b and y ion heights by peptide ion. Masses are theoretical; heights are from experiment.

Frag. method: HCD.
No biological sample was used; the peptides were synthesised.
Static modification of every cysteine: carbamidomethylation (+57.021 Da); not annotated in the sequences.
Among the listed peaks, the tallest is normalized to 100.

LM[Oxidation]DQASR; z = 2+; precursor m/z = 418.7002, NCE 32
175.119, Intensität 7 (y1)
261.127, Intensität 12 (b2)
262.151, Intensität 9 (y2)
288.640, Intensität 1 (y5^2)
333.188, Intensität 15 (y3)
362.158, Intensität 12 (y6^2)
376.154, Intensität 3 (b3)
461.247, Intensität 25 (y4)
504.212, Intensität 1 (b4)
575.249, Intensität 1 (b5)
576.274, Intensität 100 (y5)
723.309, Intensität 33 (y6)

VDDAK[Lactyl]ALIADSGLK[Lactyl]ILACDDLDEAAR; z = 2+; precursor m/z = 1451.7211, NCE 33
175.119, Intensität 86 (y1)
446.236, Intensität 66 (y4)
601.283, Intensität 51 (b5)
672.320, Intensität 55 (b6)
674.347, Intensität 64 (y6)
785.404, Intensität 94 (b7)
789.374, Intensität 100 (y7)

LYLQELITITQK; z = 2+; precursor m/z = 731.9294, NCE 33
147.113, Intensität 10 (y1)
275.171, Intensität 10 (y2)
277.155, Intensität 100 (b2)
376.219, Intensität 54 (y3)
390.239, Intensität 11 (b3)
473.284, Intensität 2 (y8^2)
489.303, Intensität 19 (y4)
518.297, Intensität 3 (b4)
590.351, Intensität 59 (y5)
647.340, Intensität 9 (b5)
703.435, Intensität 37 (y6)
760.424, Intensität 4 (b6)
816.519, Intensität 36 (y7)
945.562, Intensität 48 (y8)
1073.620, Intensität 31 (y9)
1186.704, Intensität 27 (y10)
1188.688, Intensität 6 (b10)
1349.767, Intensität 3 (y11)

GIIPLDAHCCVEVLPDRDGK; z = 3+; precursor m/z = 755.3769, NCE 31
147.113, Intensität 47 (y1)
171.113, Intensität 55 (b2)
204.134, Intensität 18 (y2)
284.197, Intensität 16 (b3)
319.161, Intensität 4 (y3)
344.175, Intensität 28 (y6^2)
381.250, Intensität 5 (b4)
450.251, Intensität 9 (y8^2)
475.262, Intensität 9 (y4)
590.289, Intensität 6 (y5)
683.318, Intensität 5 (b12^2)
687.342, Intensität 100 (y6)
724.337, Intensität 15 (y12^2)
789.394, Intensität 2 (b14^2)
800.426, Intensität 16 (y7)
828.385, Intensität 31 (y14^2)
837.921, Intensität 1 (b15^2)
885.898, Intensität 12 (y15^2)
895.434, Intensität 26 (b16^2)
899.495, Intensität 27 (y8)
942.441, Intensität 2 (y16^2)
990.967, Intensität 84 (y17^2)
1028.537, Intensität 2 (y9)
1236.586, Intensität 2 (b11)
1447.667, Intensität 7 (y12)
1464.697, Intensität 3 (b13)

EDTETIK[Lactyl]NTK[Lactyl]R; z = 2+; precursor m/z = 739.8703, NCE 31
175.119, Intensität 48 (y1)
245.077, Intensität 14 (b2)
346.124, Intensität 14 (b3)
375.235, Intensität 5 (y2)
395.725, Intensität 6 (y5^2)
452.267, Intensität 4 (y6^2)
475.167, Intensität 5 (b4)
476.283, Intensität 18 (y3)
502.233, Intensität 3 (b8^2)
576.215, Intensität 11 (b5)
617.836, Intensität 1 (y9^2)
689.299, Intensität 2 (b6)
790.442, Intensität 100 (y5)
903.526, Intensität 34 (y6)
1004.573, Intensität 31 (y7)
1133.616, Intensität 10 (y8)
1234.664, Intensität 7 (y9)
1349.691, Intensität 5 (y10)

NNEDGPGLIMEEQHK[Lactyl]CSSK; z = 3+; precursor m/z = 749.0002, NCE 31
147.113, Intensität 81 (y1)
229.093, Intensität 100 (b2)
234.145, Intensität 16 (y2)
321.177, Intensität 27 (y3)
473.163, Intensität 34 (b4)
481.208, Intensität 5 (y4)
724.829, Intensität 4 (y11^2)
781.371, Intensität 20 (y12^2)
797.342, Intensität 9 (b8)
809.882, Intensität 24 (y13^2)
886.919, Intensität 47 (y15^2)
910.427, Intensität 11 (b9)
946.441, Intensität 15 (y7)
1049.944, Intensität 12 (b18^2)
1299.552, Intensität 4 (b12)

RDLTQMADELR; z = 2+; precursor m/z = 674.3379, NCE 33
175.119, Intensität 82 (y1)
272.135, Intensität 11 (b2)
288.203, Intensität 95 (y2)
373.187, Intensität 2 (b6^2)
385.219, Intensität 2 (b3)
408.705, Intensität 3 (b7^2)
417.246, Intensität 63 (y3)
486.267, Intensität 5 (b4)
530.740, Intensität 2 (b9^2)
532.273, Intensität 6 (y4)
603.310, Intensität 5 (y5)
614.326, Intensität 9 (b5)
734.350, Intensität 10 (y6)
745.366, Intensität 7 (b6)
816.403, Intensität 10 (b7)
862.409, Intensität 5 (y7)
931.430, Intensität 100 (b8)
1060.473, Intensität 90 (b9)
1076.541, Intensität 24 (y9)
1173.557, Intensität 25 (b10)
1191.567, Intensität 23 (y10)

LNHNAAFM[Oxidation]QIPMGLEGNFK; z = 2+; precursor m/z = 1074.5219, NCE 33
147.113, Intensität 11 (y1)
294.181, Intensität 8 (y2)
365.193, Intensität 22 (b3)
408.224, Intensität 6 (y3)
465.246, Intensität 22 (y4)
479.236, Intensität 18 (b4)
550.273, Intensität 14 (b5)
594.288, Intensität 20 (y5)
621.310, Intensität 19 (b6)
764.394, Intensität 16 (y7)
768.379, Intensität 14 (b7)
915.414, Intensität 9 (b8)
992.487, Intensität 100 (y9)
1043.473, Intensität 13 (b9)
1105.571, Intensität 9 (y10)
1156.557, Intensität 20 (b10)

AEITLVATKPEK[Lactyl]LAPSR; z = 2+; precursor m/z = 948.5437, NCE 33
175.119, Intensität 7 (y1)
201.087, Intensität 27 (b2)
262.151, Intensität 1 (y2)
314.171, Intensität 14 (b3)
359.204, Intensität 10 (y3)
415.219, Intensität 32 (b4)
430.241, Intensität 7 (y4)
485.272, Intensität 3 (y8^2)
528.303, Intensität 11 (b5)
543.325, Intensität 3 (y5)
549.319, Intensität 3 (y9^2)
577.327, Intensität 4 (b11^2)
627.371, Intensität 6 (b6)
635.362, Intensität 7 (y11^2)
684.896, Intensität 5 (y12^2)
741.438, Intensität 4 (y13^2)
743.441, Intensität 9 (y6)
791.962, Intensität 7 (y14^2)
848.504, Intensität 4 (y15^2)
969.536, Intensität 100 (y8)
1097.631, Intensität 24 (y9)
1198.679, Intensität 47 (y10)
1269.716, Intensität 94 (y11)
1368.785, Intensität 56 (y12)
1481.869, Intensität 17 (y13)
1582.916, Intensität 15 (y14)

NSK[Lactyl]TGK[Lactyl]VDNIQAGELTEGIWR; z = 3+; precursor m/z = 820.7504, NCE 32
175.119, Intensität 49 (y1)
202.082, Intensität 13 (b2)
361.198, Intensität 32 (y2)
381.201, Intensität 3 (y6^2)
402.198, Intensität 85 (b3)
430.230, Intensität 45 (b7^2)
474.282, Intensität 21 (y3)
502.264, Intensität 24 (y8^2)
503.246, Intensität 27 (b4)
531.304, Intensität 61 (y4)
601.307, Intensität 15 (b10^2)
660.346, Intensität 56 (y5)
700.854, Intensität 3 (b12^2)
760.384, Intensität 22 (b6)
761.394, Intensität 99 (y6)
801.400, Intensität 31 (y14^2)
859.452, Intensität 2 (b7)
874.478, Intensität 47 (y7)
950.992, Intensität 10 (y16^2)
974.479, Intensität 6 (b8)
1003.521, Intensität 52 (y8)
1050.526, Intensität 7 (b19^2)
1060.542, Intensität 100 (y9)
1088.522, Intensität 9 (b9)
1131.579, Intensität 69 (y10)
1173.600, Intensität 45 (y20^2)
1201.606, Intensität 16 (b10)
1259.638, Intensität 51 (y11)
1457.723, Intensität 7 (b13)
1586.766, Intensität 2 (b14)
1601.792, Intensität 1 (y14)

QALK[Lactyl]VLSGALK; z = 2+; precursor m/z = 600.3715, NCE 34
147.113, Intensität 45 (y1)
200.103, Intensität 19 (b2)
260.197, Intensität 23 (y2)
313.187, Intensität 36 (b3)
331.234, Intensität 6 (y3)
388.255, Intensität 19 (y4)
444.282, Intensität 8 (y8^2)
475.287, Intensität 41 (y5)
500.824, Intensität 9 (y9^2)
513.303, Intensität 5 (b4)
588.372, Intensität 66 (y6)
687.440, Intensität 100 (y7)
887.556, Intensität 47 (y8)
1000.640, Intensität 36 (y9)
1071.677, Intensität 7 (y10)

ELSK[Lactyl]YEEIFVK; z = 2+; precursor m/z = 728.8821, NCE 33
147.113, Intensität 100 (y1)
243.134, Intensität 52 (b2)
246.181, Intensität 51 (y2)
330.166, Intensität 41 (b3)
393.250, Intensität 53 (y3)
506.334, Intensität 50 (y4)
635.376, Intensität 67 (y5)
1211.583, Intensität 31 (b9)